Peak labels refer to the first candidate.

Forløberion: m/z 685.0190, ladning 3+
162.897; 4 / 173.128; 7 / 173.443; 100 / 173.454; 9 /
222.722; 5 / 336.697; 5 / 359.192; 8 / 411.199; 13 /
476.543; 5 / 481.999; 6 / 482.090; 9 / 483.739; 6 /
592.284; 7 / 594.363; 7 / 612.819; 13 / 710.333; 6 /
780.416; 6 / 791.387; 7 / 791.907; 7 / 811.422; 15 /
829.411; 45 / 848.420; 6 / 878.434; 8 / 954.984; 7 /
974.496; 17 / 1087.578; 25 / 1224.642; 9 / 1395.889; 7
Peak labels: 359.192 [y3 +PDK]; 829.411 [y7]; 483.739 [y8 2+ +H]; 811.422 [b7]; 974.496 [b8 +Y]; 1087.578 [b9 +I]; 1224.642 [b10 +H]; 612.819 [b10 2+]; 791.387 [b13 2+ +PVC(cm)]
First choice: RPIELSDYIHPVC(cm)LPDK (prob. 90%)
Modified residues: carboxymethylation on C13
Chemical formula: C92H145N23O28S
Calculated mass: 2052.0350 Da
Explained intensity: 39%
Backbone bonds with an ion: 6 of 16
From protein: Prothrombin (F2, P00735)
Protein positions: 473-489
Measured neutral mass: 2052.035 Da

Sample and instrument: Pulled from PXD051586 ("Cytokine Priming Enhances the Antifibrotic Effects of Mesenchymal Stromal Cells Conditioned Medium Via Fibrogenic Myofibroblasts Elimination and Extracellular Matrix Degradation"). This one is from Homo sapiens. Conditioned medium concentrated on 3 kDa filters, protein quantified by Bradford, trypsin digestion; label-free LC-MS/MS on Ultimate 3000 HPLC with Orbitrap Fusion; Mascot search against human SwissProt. Sample details: strain: adipose-derived mesenchymal stromal cells; material: conditioned medium; treatment: none (resting); extract: proteins retained on 3 kDa filter. Digestion of the proteins employed trypsin. The instrument used was Orbitrap Fusion.